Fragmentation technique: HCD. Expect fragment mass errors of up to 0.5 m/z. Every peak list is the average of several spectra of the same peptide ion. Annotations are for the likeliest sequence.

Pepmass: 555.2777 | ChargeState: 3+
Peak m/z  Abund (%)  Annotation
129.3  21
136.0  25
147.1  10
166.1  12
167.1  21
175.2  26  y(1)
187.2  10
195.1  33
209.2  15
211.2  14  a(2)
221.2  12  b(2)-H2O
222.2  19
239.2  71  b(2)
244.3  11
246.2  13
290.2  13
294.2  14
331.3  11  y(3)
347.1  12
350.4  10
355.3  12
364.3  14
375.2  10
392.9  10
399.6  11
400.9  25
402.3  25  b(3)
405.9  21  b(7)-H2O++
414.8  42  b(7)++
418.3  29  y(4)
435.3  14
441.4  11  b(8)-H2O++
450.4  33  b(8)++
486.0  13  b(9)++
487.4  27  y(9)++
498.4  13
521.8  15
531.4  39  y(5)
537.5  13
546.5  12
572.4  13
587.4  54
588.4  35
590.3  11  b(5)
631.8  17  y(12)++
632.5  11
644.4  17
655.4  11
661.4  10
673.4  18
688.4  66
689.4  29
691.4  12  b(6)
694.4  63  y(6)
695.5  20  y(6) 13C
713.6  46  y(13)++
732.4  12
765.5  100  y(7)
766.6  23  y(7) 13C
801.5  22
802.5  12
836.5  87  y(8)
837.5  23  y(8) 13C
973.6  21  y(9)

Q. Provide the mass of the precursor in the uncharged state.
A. Subtract 1.00728 from the m/z and multiply the result by 3: 1662.811 Da.

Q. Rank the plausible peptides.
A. THYSTTHAAYLSGVR
Probability correct: 99%

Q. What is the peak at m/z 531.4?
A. Identity of m/z 531.4: y(5) - the last 5 residues (LSGVR), charge 1+.